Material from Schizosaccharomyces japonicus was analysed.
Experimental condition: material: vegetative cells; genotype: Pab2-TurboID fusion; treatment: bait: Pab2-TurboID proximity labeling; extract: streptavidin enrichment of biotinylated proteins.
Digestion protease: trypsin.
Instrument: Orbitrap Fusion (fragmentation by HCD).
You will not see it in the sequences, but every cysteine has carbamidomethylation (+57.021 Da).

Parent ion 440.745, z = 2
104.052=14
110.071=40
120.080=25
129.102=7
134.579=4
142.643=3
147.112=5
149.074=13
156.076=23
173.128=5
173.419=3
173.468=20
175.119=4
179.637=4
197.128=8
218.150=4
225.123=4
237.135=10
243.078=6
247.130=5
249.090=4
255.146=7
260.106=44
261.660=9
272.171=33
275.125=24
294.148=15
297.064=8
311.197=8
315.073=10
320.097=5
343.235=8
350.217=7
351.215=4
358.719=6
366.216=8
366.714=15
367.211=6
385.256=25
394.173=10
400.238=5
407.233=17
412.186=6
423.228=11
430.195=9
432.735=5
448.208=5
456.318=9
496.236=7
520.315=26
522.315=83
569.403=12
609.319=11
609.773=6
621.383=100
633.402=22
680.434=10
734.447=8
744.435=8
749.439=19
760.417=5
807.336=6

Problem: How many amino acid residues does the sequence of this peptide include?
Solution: Peptide length = 7 residues.

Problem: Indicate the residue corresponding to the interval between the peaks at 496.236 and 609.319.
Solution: The match is leucine or isoleucine (L/I): gap 113.083, residue mass 113.084.

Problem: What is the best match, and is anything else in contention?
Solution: MQVHIPR
Conf.: 99%

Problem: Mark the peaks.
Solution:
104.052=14 imm M
110.071=40 imm H
120.080=25 ?
129.102=7 ?
134.579=4 ?
142.643=3 ?
147.112=5 ?
149.074=13 ?
156.076=23 ?
173.128=5 ?
173.419=3 ?
173.468=20 ?
175.119=4 y1+
179.637=4 ?
197.128=8 ?
218.150=4 ?
225.123=4 ?
237.135=10 int VH
243.078=6 b2-NH3+
247.130=5 ?
249.090=4 ?
255.146=7 y2-NH3+
260.106=44 b2+
261.660=9 y4++
272.171=33 y2+
275.125=24 ?
294.148=15 ?
297.064=8 ?
311.197=8 y5++
315.073=10 ?
320.097=5 ?
343.235=8 ?
350.217=7 int VHI
351.215=4 ?
358.719=6 ?
366.216=8 ?
366.714=15 y6-NH3++
367.211=6 ?
385.256=25 y3+
394.173=10 ?
400.238=5 ?
407.233=17 ?
412.186=6 ?
423.228=11 ?
430.195=9 ?
432.735=5 ?
448.208=5 ?
456.318=9 ?
496.236=7 b4+
520.315=26 ?
522.315=83 y4+
569.403=12 ?
609.319=11 b5+
609.773=6 ?
621.383=100 y5+
633.402=22 ?
680.434=10 ?
734.447=8 ?
744.435=8 ?
749.439=19 y6+
760.417=5 ?
807.336=6 ?

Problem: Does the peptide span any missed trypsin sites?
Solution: Zero missed sites.